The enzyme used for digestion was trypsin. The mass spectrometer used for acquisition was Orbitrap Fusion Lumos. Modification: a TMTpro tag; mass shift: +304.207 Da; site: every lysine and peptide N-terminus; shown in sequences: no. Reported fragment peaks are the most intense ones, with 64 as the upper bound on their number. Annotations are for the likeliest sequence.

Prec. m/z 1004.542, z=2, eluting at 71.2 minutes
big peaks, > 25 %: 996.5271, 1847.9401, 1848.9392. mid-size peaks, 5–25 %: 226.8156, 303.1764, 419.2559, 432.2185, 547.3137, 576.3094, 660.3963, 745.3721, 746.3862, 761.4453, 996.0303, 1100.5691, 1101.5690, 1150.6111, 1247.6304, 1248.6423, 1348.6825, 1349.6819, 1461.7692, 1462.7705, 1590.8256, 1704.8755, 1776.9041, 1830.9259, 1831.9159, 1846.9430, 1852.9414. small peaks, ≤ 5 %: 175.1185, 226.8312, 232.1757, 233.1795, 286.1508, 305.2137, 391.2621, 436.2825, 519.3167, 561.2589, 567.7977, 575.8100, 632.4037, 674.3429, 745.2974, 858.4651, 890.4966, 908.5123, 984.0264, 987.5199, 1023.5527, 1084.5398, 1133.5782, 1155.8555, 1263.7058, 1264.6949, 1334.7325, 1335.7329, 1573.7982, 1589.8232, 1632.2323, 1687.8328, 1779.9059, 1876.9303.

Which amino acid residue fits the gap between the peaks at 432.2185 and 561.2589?
Spacing 129.0404 -> glutamate (E), residue mass 129.0426.

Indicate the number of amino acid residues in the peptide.
The peptide is 15 residues long.

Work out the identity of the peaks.
175.1185 y(1) | 286.1508 y(3)-NH3 | 303.1764 y(3) | 305.2137 intact tag | 391.2621 a(1) | 419.2559 b(1) | 432.2185 y(4) | 519.3167 a(2) | 547.3137 b(2) | 561.2589 y(5) | 632.4037 a(3) | 660.3963 b(3) | 674.3429 y(6) | 761.4453 b(4) | 858.4651 y(8) | 890.4966 b(5)-H2O | 908.5123 b(5) | 996.0303 parent-NH3^2 | 1100.5691 y(10) | 1101.5690 y(10) iso1 | 1133.5782 b(7)-NH3 | 1150.6111 b(7) | 1247.6304 y(11) | 1248.6423 y(11) iso1 | 1263.7058 b(8) | 1334.7325 b(9) | 1335.7329 b(9) iso1 | 1348.6825 y(12) | 1349.6819 y(12) iso1 | 1461.7692 y(13) | 1462.7705 y(13) iso1 | 1589.8232 y(14)

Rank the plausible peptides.
NQLTFNQIALEEAGR
Match confidence: confident

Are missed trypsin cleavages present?
No missed sites.